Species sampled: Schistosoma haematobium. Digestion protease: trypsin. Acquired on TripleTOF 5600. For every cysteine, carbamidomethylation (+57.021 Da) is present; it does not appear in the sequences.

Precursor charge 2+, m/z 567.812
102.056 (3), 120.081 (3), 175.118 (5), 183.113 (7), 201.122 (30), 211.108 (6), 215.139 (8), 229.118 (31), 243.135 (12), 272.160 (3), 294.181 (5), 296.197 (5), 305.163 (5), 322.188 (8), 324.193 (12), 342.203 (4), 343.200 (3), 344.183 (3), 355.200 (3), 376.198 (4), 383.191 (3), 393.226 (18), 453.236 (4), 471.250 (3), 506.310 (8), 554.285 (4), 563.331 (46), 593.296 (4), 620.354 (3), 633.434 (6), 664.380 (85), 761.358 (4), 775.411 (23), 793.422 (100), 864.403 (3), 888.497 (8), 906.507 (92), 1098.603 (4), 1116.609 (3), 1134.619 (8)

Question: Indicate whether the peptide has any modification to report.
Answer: No, none to report.

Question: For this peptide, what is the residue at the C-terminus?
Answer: Arginine, written R.

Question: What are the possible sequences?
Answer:
1. EVIETGLAFR (99%)

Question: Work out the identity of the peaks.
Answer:
y7+ 793.422
y8+ 906.507
y6+ 664.380
y5+ 563.331
b2+ 229.118
a2+ 201.122
y7-H2O+ 775.411
y3+ 393.226
IE internal 243.135
b3-H2O+ 324.193
y2+ 322.188
parent+ 1134.619
y8-H2O+ 888.497
y4+ 506.310
IE-CO internal 215.139
b2-H2O+ 211.108
y2-NH3+ 305.163
y1+ 175.118
y3-NH3+ 376.198
b3+ 342.203
b5-H2O+ 554.285
b4-H2O+ 453.236
imm F 120.081
b4+ 471.250
TGLA internal 343.200
IET internal 344.183
a1+ 102.056
TGL internal 272.160

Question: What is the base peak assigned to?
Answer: Ion y7+ is the peak at m/z 793.422: the last 7 residues (ETGLAFR), charge 1+.

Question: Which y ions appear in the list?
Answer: y1, y2, y3, y4, y5, y6, y7 and y8.

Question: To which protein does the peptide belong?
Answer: Uncharacterized protein (MS3_00010012, A0A922LTY2), residues 196 to 205.

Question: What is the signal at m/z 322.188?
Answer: That peak, m/z 322.188, is y2+: the last 2 residues (FR), charge 1+.